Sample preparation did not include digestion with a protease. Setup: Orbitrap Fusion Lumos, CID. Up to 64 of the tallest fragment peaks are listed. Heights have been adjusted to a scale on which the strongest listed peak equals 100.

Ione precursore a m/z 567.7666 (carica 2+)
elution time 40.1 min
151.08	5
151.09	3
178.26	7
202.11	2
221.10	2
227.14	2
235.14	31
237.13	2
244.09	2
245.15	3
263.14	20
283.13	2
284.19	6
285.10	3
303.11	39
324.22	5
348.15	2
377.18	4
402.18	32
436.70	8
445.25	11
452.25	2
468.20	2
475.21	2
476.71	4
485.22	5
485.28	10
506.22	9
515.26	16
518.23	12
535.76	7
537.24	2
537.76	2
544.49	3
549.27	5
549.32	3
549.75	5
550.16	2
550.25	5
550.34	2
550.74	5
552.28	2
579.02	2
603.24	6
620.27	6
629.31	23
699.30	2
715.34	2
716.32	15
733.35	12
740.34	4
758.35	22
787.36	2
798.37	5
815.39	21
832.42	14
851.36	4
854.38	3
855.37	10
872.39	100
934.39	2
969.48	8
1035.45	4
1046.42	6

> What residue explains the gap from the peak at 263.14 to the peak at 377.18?
A difference of 114.04 is observed; it matches asparagine (N), residue mass 114.04.

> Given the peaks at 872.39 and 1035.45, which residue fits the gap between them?
Measured gap 163.06 versus residue mass 163.06: a match to tyrosine (Y).

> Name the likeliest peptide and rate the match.
VYNENLVHM[Oxidation] - very high

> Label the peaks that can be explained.
| m/z | ion |
|---|---|
| 235.14 | a(2) |
| 237.13 | int VH |
| 244.09 | int NE |
| 263.14 | b(2) |
| 285.10 | y(2)-H2O |
| 303.11 | y(2) |
| 377.18 | b(3) |
| 402.18 | y(3) |
| 436.70 | y(7)++ |
| 506.22 | b(4) |
| 515.26 | y(4) |
| 518.23 | y(8)++ |
| 603.24 | b(5)-NH3 |
| 620.27 | b(5) |
| 629.31 | y(5) |
| 715.34 | b(6)-H2O |
| 716.32 | b(6)-NH3 |
| 733.35 | b(6) |
| 740.34 | y(6)-H2O |
| 758.35 | y(6) |
| 815.39 | b(7)-NH3 |
| 832.42 | b(7) |
| 854.38 | y(7)-H2O |
| 855.37 | y(7)-NH3 |
| 872.39 | y(7) |
| 969.48 | b(8) |
| 1035.45 | y(8) |

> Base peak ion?
The peak at m/z 872.39 is assigned to y(7), which represents the last 7 residues (NENLVHM), charge 1+.

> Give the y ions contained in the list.
y2, y3, y4, y5, y6, y7 and y8.